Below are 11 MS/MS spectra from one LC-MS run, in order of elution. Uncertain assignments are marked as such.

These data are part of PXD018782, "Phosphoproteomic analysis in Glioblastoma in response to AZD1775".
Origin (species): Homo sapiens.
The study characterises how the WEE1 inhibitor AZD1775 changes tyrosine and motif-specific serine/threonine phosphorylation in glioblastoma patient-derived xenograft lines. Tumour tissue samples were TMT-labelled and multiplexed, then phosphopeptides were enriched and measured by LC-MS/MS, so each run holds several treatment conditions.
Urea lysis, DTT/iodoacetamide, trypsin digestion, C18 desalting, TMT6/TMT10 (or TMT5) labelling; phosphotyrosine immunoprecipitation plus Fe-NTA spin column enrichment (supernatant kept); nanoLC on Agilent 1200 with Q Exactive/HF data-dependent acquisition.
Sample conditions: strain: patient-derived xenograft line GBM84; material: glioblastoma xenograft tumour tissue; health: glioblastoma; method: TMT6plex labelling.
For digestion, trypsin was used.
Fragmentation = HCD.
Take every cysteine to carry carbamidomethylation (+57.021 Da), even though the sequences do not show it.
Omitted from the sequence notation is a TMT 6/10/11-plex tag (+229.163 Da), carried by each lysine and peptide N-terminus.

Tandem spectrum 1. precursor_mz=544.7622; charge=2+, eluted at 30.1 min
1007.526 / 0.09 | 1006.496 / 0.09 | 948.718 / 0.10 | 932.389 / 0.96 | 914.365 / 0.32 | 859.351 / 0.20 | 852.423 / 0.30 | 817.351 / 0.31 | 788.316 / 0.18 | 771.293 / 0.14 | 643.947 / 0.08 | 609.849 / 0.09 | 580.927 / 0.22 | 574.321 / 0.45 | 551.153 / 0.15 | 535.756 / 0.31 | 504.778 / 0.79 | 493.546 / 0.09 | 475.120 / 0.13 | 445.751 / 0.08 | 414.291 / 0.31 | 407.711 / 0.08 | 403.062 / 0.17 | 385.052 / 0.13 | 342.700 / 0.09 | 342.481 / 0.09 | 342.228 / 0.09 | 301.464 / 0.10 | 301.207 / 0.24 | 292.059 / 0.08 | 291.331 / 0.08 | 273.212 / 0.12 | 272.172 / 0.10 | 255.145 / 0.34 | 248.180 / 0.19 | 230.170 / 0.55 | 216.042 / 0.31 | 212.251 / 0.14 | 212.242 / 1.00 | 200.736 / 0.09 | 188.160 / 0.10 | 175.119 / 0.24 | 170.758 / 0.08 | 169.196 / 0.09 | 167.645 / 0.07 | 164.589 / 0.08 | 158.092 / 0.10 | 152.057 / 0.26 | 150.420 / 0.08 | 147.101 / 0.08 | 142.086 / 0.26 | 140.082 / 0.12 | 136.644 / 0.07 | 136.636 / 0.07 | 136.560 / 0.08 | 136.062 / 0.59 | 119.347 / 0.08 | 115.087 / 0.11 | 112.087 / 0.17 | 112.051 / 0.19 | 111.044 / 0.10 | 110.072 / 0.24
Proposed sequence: no peptide assigned

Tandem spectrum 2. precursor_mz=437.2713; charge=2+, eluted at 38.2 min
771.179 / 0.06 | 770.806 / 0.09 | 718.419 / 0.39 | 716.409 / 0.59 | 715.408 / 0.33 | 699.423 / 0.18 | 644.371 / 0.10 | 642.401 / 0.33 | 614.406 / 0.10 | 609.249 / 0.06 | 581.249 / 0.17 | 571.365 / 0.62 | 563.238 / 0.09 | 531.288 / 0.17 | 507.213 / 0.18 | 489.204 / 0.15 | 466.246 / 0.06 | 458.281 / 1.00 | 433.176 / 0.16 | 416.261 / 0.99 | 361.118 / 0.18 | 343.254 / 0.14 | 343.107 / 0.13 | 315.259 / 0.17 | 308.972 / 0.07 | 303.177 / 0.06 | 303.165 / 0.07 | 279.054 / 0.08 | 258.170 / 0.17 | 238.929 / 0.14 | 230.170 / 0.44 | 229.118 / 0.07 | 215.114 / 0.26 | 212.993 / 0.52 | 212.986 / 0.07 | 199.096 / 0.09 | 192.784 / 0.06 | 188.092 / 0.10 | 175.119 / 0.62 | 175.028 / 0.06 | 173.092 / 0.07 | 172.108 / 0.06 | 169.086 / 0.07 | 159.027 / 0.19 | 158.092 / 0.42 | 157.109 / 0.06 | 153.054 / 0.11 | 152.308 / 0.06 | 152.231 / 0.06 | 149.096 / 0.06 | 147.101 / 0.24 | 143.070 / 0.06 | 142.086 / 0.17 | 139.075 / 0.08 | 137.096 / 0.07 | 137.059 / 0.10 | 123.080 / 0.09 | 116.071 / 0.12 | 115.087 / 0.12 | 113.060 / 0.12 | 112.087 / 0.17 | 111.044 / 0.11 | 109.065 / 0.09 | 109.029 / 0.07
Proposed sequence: no peptide assigned

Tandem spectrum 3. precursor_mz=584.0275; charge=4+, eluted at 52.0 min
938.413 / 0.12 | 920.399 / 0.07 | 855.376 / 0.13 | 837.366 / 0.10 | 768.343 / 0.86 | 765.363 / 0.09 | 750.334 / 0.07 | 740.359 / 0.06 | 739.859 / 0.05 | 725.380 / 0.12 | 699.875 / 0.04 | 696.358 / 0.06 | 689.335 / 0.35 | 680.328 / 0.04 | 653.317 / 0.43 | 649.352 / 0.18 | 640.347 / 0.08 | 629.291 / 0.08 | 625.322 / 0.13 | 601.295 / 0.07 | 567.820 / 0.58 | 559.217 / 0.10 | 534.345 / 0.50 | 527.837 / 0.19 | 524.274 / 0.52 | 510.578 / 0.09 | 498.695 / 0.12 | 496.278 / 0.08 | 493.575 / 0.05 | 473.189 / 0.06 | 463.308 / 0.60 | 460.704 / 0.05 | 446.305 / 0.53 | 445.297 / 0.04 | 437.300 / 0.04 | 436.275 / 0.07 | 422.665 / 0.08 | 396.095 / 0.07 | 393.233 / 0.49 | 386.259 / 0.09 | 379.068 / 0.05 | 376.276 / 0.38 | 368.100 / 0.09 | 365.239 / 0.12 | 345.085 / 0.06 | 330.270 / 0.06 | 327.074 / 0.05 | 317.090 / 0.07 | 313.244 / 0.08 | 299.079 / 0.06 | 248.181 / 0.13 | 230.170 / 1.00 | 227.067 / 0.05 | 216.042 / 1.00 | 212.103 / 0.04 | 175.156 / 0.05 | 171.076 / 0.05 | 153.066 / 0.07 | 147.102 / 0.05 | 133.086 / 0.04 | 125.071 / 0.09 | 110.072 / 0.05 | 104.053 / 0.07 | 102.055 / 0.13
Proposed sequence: YMEDSTY(ph)Y(ph)KASK - 0.60; or YMEDST(ph)Y(ph)YKASK - 0.20; or YMEDST(ph)YY(ph)KASK - 0.10
Matched peaks, taking the likeliest candidate:
mz,ion
376.28,y1
463.31,y2
534.35,y3
446.31,y4(2+)
567.82,y5(2+)
689.34,y6(2+)
739.86,y7(2+)
493.58,y7(3+)
393.23,b1
524.27,b2
653.32,b3
768.34,b4
855.38,b5
445.30,y2-H2O
437.30,y4-H2O(2+)
680.33,y6-H2O(2+)
750.33,b4-H2O
837.37,b5-H2O
938.41,b6-H2O
365.24,a1
496.28,a2
625.32,a3
317.09,internal TY(ph)-CO
327.07,internal TY(ph)-H2O
345.09,internal TY(ph)
601.30,internal Y(ph)K
102.06,immonium E
104.05,immonium M
216.04,immonium Y(ph)
230.17,whole tag
740.36,y7(2+) iso1

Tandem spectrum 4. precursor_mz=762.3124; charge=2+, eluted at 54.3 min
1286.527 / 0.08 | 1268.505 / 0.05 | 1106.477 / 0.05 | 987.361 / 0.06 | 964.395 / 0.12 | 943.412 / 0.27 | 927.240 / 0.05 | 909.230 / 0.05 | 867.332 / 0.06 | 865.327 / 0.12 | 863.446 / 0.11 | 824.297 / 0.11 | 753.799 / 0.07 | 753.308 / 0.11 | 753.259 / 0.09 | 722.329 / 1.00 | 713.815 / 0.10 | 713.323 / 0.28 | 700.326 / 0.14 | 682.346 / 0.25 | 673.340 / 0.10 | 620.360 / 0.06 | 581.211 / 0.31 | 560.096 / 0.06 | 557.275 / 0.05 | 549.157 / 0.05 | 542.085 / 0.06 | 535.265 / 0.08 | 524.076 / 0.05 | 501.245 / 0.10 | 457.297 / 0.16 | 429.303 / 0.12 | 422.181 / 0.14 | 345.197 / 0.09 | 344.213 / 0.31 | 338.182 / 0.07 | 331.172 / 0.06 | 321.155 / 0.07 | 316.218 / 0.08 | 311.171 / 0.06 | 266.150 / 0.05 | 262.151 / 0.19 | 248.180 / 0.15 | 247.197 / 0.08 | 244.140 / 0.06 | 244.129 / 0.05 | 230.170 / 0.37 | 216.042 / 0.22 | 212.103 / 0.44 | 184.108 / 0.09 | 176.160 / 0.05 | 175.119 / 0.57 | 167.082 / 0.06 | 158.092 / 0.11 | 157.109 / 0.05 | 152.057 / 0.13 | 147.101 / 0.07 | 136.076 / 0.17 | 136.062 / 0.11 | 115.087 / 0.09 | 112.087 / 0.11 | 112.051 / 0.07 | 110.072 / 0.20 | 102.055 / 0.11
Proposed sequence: NLY(ph)AGDY(ph)YR - 0.90; or NLY(ph)AGDYY(ph)R - 0.05
Calculated monoisotopic mass: 1522.6098 Da
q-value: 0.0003
Matched peaks, taking the likeliest candidate:
mz,ion
175.12,y1
338.18,y2
581.21,y3
753.26,y5
824.30,y6
344.21,b1
457.30,b2
700.33,b3
943.41,b6
157.11,y1-H2O
158.09,y1-NH3
321.16,y2-NH3
316.22,a1
429.30,a2
713.32,prec-H3PO4(2+)
753.31,prec-H2O(2+)
753.80,prec-NH3(2+)
112.09,immonium R-NH3
136.08,immonium Y
216.04,immonium Y(ph)
230.17,whole tag

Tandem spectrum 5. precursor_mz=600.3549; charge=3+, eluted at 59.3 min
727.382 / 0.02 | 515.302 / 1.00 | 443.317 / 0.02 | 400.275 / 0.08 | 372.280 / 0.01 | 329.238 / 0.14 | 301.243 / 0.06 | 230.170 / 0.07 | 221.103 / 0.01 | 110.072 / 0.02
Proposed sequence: no peptide assigned

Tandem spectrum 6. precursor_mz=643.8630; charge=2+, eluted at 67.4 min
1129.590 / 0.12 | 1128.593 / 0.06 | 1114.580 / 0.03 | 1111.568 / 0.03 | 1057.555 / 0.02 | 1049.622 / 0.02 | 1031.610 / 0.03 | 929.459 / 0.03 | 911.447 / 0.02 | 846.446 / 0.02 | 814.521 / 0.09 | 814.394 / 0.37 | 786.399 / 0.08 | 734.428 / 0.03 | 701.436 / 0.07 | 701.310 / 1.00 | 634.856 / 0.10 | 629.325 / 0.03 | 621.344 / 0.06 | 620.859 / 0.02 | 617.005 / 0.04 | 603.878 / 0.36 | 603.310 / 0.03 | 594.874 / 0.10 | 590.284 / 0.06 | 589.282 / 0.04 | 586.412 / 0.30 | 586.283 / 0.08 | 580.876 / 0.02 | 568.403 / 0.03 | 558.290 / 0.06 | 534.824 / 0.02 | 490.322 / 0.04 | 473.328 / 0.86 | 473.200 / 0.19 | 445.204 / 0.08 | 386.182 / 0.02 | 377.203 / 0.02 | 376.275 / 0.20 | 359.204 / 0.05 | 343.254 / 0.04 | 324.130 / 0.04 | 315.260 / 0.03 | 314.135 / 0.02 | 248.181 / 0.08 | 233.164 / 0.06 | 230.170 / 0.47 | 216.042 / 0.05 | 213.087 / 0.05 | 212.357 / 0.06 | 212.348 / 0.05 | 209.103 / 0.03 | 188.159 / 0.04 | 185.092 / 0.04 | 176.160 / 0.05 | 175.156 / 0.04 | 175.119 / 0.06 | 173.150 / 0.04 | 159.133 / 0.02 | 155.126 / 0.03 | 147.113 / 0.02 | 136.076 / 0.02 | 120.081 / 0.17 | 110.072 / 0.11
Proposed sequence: unidentified

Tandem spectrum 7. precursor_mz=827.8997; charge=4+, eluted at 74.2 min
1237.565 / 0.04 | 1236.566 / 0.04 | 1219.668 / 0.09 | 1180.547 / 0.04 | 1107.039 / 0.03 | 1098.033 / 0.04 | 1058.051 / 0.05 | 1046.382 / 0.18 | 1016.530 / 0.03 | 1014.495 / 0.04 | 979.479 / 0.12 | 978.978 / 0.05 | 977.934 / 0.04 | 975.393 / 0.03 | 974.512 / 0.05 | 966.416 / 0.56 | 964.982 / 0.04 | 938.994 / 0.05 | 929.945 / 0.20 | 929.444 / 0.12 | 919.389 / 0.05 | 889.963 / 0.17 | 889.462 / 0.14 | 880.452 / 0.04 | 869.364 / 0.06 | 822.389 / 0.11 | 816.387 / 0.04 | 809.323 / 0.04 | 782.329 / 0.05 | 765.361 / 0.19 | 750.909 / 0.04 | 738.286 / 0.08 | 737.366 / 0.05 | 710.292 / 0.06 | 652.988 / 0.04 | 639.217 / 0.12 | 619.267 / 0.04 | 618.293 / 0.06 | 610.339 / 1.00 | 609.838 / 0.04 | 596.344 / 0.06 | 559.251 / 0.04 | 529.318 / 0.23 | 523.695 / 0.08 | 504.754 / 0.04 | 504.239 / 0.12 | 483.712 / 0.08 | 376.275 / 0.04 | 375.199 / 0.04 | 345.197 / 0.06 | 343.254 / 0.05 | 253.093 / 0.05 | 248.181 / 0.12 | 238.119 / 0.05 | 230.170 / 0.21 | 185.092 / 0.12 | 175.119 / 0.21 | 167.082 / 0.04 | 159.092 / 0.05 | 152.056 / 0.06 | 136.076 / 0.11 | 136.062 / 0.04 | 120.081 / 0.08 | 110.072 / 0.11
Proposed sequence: DESGFPKPPSY(ph)NVATTLPSYDEAER - 0.90; or DESGFPKPPSYNVAT(ph)TLPSYDEAER - 0.05
Calculated monoisotopic mass: 3307.5692 Da
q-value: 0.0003
Matched peaks, taking the likeliest candidate:
mz,ion
175.12,y1
375.20,y3
504.24,y4
619.27,y5
782.33,y6
869.36,y7
966.42,y8
483.71,y8(2+)
1180.55,y10
816.39,y19(3+)
345.20,b1
618.29,b4
765.36,b5
1219.67,b7
610.34,b7(2+)
750.91,b10(2+)
929.44,b12(2+)
978.98,b13(2+)
1014.50,b14(2+)
1107.04,b16-NH3(2+)
737.37,a5
167.08,internal PS-H2O
185.09,internal PS
639.22,internal PPSY(ph)N
738.29,internal PPSY(ph)NV
979.48,internal PKPPSY(ph)
120.08,immonium F
136.08,immonium Y
230.17,whole tag
929.95,b12(2+) iso1

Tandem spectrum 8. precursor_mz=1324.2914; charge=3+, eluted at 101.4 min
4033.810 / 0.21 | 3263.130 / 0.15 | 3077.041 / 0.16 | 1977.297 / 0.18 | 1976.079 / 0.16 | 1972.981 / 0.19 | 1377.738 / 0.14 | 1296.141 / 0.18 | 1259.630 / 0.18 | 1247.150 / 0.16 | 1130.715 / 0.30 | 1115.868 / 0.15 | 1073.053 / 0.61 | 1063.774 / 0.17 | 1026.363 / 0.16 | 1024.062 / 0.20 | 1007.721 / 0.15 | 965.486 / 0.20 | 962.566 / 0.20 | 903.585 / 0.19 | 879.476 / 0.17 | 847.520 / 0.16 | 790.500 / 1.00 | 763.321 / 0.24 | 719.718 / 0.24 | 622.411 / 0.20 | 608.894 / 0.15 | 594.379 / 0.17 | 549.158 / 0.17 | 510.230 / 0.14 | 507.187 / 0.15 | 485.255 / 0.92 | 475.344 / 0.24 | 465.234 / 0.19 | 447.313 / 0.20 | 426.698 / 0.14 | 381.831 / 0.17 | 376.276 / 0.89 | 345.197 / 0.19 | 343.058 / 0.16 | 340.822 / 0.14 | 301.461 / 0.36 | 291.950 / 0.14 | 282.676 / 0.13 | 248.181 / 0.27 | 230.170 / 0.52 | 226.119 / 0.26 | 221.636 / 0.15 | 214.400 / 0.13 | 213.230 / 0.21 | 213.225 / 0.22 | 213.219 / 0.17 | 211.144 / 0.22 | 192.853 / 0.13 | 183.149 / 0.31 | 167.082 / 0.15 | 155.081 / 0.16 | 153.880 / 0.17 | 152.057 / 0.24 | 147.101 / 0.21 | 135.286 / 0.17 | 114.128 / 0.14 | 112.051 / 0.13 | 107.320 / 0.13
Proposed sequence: DAS(ph)PTPSTDAEYPANGSGADRIY(ph)DLNIPAFVK - 0.55; or DAS(ph)PT(ph)PSTDAEYPANGSGADRIYDLNIPAFVK - 0.15; or DAS(ph)PTPSTDAEY(ph)PANGSGADRIYDLNIPAFVK - 0.10; or DAS(ph)PTPSTDAEYPANGS(ph)GADRIYDLNIPAFVK - 0.05
Matched peaks, taking the likeliest candidate:
mz,ion
376.28,y1
475.34,y2
622.41,y3
790.50,y5
903.59,y6
1130.72,y8
879.48,y12(2+)
1073.05,y17(2+)
345.20,b1
485.26,b3-H3PO4
763.32,b5-H2O
230.17,whole tag

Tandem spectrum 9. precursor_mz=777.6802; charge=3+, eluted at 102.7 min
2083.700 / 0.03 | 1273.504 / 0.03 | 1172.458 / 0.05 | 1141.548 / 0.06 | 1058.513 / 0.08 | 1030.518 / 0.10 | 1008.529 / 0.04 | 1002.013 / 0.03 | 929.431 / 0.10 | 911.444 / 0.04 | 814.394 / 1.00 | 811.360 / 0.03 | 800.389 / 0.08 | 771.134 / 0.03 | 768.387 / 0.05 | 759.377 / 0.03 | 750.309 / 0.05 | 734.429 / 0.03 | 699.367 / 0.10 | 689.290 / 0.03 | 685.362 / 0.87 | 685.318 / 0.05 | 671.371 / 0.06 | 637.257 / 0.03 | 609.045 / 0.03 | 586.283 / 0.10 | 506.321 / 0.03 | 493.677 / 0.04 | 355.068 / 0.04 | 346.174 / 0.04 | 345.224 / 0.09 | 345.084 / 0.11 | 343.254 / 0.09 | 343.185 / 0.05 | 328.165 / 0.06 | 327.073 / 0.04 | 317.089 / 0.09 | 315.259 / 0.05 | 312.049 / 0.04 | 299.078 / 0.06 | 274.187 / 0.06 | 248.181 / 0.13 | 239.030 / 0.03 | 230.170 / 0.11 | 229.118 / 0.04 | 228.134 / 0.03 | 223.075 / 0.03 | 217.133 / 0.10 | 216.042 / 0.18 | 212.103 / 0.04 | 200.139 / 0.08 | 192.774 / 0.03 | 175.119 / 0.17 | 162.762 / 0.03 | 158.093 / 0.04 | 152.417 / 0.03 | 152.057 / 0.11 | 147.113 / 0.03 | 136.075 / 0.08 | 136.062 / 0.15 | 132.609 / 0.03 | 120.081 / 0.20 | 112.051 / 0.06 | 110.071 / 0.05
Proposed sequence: IY(ph)IDPFTY(ph)EDPNEAVR - 0.99
Calculated monoisotopic mass: 2330.0112 Da
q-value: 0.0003
Matched peaks:
mz,ion
175.12,y1
274.19,y2
345.22,y3
685.36,y6
343.19,y6(2+)
800.39,y7
929.43,y8
1172.46,y9
1273.50,y10
637.26,y10(2+)
343.25,b1
586.28,b2
699.37,b3
814.39,b4
911.44,b5
1058.51,b6
158.09,y1-NH3
750.31,y12-H2O(2+)
1141.55,b7-H2O
315.26,a1
671.37,a3
1030.52,a6
212.10,internal PN
229.12,internal ID
317.09,internal TY(ph)-CO
327.07,internal TY(ph)-H2O
328.17,internal PFT-H2O
345.08,internal TY(ph)
346.17,internal PFT
120.08,immonium F
136.08,immonium Y
216.04,immonium Y(ph)
230.17,whole tag

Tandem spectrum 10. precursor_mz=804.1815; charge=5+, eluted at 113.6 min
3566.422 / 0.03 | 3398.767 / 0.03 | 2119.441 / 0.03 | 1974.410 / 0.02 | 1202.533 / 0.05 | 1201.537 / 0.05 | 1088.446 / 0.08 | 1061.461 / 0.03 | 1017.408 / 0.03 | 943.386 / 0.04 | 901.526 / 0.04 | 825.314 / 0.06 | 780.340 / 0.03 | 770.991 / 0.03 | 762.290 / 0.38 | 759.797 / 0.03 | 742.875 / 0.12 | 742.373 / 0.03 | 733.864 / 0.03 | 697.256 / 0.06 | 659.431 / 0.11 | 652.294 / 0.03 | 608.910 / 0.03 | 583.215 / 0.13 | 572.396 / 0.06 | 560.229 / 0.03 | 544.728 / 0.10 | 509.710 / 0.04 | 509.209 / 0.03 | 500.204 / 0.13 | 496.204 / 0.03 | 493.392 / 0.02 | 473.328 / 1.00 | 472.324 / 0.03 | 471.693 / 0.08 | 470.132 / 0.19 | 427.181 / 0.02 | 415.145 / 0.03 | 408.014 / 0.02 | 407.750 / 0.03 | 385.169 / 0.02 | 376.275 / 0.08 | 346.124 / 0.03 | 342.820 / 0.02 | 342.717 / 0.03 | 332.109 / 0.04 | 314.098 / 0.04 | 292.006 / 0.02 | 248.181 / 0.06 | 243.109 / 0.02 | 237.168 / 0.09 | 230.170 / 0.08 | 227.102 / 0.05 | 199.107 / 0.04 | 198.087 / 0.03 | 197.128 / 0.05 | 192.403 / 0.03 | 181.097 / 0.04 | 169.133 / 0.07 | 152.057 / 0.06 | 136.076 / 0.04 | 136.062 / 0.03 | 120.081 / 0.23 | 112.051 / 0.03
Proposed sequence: Y(ph)SSDPTGALTEDSIDDTFLPVPEY(ph)INQSVPK - 0.90
Calculated monoisotopic mass: 4015.8675 Da
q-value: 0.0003
Matched peaks:
mz,ion
376.28,y1
473.33,y2
237.17,y2(2+)
572.40,y3
659.43,y4
901.53,y6
742.37,y10(2+)
560.23,b2
762.29,b4
1017.41,b7
1088.45,b8
1201.54,b9
733.86,y10-NH3(2+)
169.13,internal PV-CO
181.10,internal PT-H2O
197.13,internal PV
199.11,internal PT
227.10,internal PE
243.11,internal NQ
314.10,internal EDS-H2O
332.11,internal EDS
346.12,internal TED
470.13,internal PEY(ph)
583.22,internal PEY(ph)I
697.26,internal PEY(ph)IN
825.31,internal PEY(ph)INQ
120.08,immonium F
136.08,immonium Y
230.17,whole tag
1202.53,b9 iso1

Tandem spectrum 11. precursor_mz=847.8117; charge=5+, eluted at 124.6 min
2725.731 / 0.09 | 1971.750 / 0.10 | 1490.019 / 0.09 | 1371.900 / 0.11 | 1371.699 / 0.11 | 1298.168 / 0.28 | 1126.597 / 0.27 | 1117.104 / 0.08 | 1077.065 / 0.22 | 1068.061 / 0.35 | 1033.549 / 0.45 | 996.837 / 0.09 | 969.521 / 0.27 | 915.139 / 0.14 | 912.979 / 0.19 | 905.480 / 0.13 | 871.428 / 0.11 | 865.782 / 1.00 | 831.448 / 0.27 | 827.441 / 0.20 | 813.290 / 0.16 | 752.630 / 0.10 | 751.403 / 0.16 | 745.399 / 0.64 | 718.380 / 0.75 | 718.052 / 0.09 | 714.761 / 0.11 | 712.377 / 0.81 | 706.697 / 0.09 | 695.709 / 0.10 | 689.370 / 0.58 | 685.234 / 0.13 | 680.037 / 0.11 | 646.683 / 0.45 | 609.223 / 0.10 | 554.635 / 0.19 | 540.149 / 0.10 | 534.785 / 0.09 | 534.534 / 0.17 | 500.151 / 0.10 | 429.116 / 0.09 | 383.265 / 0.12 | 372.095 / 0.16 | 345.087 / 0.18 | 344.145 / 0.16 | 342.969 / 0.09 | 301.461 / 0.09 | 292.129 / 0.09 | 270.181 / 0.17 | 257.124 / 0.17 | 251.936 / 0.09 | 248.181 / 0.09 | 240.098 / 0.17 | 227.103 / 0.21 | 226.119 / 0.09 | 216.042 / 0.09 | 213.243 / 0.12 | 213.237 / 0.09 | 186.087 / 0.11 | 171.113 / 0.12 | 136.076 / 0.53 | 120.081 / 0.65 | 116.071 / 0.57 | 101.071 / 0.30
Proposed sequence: EKAEERPTFDYLQSVLDDFY(ph)TATEGQYQQQP - 0.45; or EKAEERPTFDYLQSVLDDFYTATEGQY(ph)QQQP - 0.40
Matched peaks, taking the likeliest candidate:
mz,ion
116.07,y1
831.45,b10(2+)
554.64,b10(3+)
912.98,b11(2+)
969.52,b12(2+)
646.68,b12(3+)
1033.55,b13(2+)
689.37,b13(3+)
1077.07,b14(2+)
718.38,b14(3+)
1126.60,b15(2+)
751.40,b15(3+)
827.44,b17(3+)
1298.17,b18(2+)
865.78,b18(3+)
1371.70,b19(2+)
226.12,y2-H2O
227.10,y2-NH3
1068.06,b14-H2O(2+)
186.09,internal GQ
257.12,internal QQ
292.13,internal QY
344.15,internal LDD
345.09,internal Y(ph)T
101.07,immonium Q
120.08,immonium F
136.08,immonium Y
216.04,immonium Y(ph)